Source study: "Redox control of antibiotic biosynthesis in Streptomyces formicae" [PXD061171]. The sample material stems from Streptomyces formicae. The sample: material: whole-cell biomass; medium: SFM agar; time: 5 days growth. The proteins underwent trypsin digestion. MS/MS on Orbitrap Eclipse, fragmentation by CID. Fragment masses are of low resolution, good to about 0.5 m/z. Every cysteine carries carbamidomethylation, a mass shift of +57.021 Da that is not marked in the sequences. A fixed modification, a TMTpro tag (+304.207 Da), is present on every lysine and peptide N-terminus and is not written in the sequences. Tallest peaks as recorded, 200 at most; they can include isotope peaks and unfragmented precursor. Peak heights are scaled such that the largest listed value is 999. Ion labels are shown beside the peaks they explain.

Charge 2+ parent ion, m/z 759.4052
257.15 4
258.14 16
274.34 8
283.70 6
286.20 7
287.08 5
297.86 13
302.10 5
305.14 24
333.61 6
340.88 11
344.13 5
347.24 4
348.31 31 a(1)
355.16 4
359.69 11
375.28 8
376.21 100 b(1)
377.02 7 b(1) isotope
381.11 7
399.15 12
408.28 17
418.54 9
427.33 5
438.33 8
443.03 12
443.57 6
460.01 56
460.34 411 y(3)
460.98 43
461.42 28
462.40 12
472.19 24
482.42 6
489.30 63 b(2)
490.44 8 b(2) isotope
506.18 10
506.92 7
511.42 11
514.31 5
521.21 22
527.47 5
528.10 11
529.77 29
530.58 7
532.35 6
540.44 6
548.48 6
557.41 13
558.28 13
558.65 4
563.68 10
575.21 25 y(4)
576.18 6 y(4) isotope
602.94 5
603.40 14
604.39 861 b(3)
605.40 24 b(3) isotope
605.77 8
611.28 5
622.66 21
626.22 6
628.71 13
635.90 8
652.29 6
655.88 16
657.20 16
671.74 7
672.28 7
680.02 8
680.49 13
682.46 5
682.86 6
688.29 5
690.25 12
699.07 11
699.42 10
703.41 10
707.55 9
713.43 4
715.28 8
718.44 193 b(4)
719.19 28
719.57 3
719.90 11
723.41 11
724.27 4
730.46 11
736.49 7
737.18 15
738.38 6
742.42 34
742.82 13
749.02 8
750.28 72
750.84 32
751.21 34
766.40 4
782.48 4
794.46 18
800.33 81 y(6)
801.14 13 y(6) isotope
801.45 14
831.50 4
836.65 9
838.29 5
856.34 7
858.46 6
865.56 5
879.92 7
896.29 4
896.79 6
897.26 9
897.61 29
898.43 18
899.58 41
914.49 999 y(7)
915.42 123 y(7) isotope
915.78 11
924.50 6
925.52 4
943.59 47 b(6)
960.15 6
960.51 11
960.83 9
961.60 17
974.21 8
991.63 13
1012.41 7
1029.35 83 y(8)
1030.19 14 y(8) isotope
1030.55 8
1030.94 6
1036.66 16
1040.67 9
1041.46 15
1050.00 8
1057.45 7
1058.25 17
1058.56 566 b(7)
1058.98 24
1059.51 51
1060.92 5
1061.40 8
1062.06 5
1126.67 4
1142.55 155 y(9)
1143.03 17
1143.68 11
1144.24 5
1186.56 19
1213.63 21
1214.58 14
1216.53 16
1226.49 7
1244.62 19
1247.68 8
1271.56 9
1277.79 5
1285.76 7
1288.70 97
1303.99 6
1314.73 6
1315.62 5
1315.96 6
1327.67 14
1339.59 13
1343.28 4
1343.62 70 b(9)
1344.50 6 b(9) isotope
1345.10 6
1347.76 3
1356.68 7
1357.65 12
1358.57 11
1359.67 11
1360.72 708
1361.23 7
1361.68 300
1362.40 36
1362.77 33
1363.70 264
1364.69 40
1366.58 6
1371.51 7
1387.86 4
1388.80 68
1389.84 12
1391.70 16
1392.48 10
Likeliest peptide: ALDNPQDWVR
Probability: 99%
Also possible: none
PTMs: only the fixed ones | Molecular formula: C61[13C]7H105N17[15N]2O20 | Theoretical neutral mass: 1516.7959 Da | Explained intensity: 53% | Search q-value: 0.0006 | Protein: TIR domain-containing protein (KY5_1256, A0A291Q477) | Residues: 81-90 | Precursor neutral mass: 1516.796 Da | Order taken from the database: P5-Q6, W8-V9